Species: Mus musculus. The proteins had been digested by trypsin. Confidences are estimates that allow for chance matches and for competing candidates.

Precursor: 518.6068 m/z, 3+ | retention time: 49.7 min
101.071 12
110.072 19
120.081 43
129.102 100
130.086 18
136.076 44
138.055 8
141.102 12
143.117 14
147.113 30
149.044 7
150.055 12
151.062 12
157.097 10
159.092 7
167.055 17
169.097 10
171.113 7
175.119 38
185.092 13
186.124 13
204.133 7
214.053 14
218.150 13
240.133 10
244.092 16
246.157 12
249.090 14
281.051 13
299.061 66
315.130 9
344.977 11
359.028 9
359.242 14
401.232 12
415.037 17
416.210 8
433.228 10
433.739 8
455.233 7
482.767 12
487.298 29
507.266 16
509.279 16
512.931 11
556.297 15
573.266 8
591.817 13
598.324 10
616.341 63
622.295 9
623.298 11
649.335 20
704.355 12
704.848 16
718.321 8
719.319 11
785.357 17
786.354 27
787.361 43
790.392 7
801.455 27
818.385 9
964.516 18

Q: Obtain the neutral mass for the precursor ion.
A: Multiplying (m/z − 1.00728) by 3 gives a neutral mass of 1552.799 Da.

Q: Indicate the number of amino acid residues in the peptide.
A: The peptide is 12 residues long.

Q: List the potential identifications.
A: KQDAFYK[Carbamidomethyl]EQLAR
Posterior probability: 0.90

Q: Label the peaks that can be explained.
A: 175.12 = y1+ | 246.16 = y2+ | 359.24 = y3+ | 487.30 = y4+ | 616.34 = y5+ | 801.46 = y6+ | 401.23 = y6++ | 964.52 = y7+ | 482.77 = y7++ | 556.30 = y8++ | 591.82 = y9++ | 649.34 = y10++ | 598.32 = y5-H2O+ | 704.36 = y11-H2O++ | 704.85 = y11-NH3++ | 240.13 = b2-NH3+ | 120.08 = b2-H2O++ | 573.27 = b5-NH3+ | 512.93 = precursor-NH3+++ | 315.13 = int(QDA) | 101.07 = imm Q | 136.08 = imm Y